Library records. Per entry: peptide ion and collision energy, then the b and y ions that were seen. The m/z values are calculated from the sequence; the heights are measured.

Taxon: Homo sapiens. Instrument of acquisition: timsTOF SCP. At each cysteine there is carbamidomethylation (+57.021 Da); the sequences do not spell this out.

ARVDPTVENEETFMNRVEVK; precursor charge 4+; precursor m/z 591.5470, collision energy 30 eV
228.146 60 b2
327.214 31 b3
375.224 53 y3
438.242 53 y7++
442.241 50 b4
474.292 33 y4
511.776 82 y8++
539.294 30 b5
626.821 67 y10++
640.341 59 b6
691.343 73 y11++
739.410 100 b7
744.436 31 y6
748.364 74 y12++
812.885 95 y13++
862.420 69 y14++
868.452 20 b8
875.477 32 y7

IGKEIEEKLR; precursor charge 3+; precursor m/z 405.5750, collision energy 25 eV
271.171 48 b5++
288.203 53 y2
394.237 59 y6++
400.213 40 b7++
416.298 100 y3
428.250 39 b4
520.803 57 b9++
541.334 26 b5
545.341 82 y4
551.317 9 y9++
670.377 26 b6
799.420 22 b7

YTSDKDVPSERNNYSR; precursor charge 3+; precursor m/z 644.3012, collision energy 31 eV
262.151 39 y2
405.204 39 y6++
513.242 23 y8++
561.768 52 y9++
595.272 34 b5
611.302 100 y10++
639.802 15 b11++
668.816 39 y11++
710.299 22 b6
732.863 69 y12++
790.377 52 y13++
809.368 41 b7
833.893 22 y14++

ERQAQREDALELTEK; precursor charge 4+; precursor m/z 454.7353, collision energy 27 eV
243.127 31 b4++
276.155 19 y2
377.203 29 y3
414.210 36 b3
449.728 36 b7++
490.287 36 y4
507.242 100 b8++
542.760 44 b9++
599.302 36 b10++
602.314 28 y10++
613.305 18 b5
619.330 28 y5
663.823 48 b11++
898.449 14 b7

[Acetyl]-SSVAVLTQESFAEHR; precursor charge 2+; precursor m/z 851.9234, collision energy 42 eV
312.178 24 y2
316.150 37 b3
387.187 100 b4
441.220 18 y3
486.256 88 b5
512.258 13 y4
599.340 42 b6
659.326 17 y5
700.388 7 b7
746.358 14 y6
828.446 10 b8
875.401 2 y7
957.489 5 b9
1003.459 12 y8
1044.521 9 b10
1104.507 22 y9
1217.591 15 y10
1316.659 5 y11
1387.696 7 y12

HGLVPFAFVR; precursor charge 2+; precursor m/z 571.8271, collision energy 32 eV
308.172 50 b3
407.240 49 b4
736.414 100 y6
835.482 46 y7
948.567 81 y8
1005.588 37 y9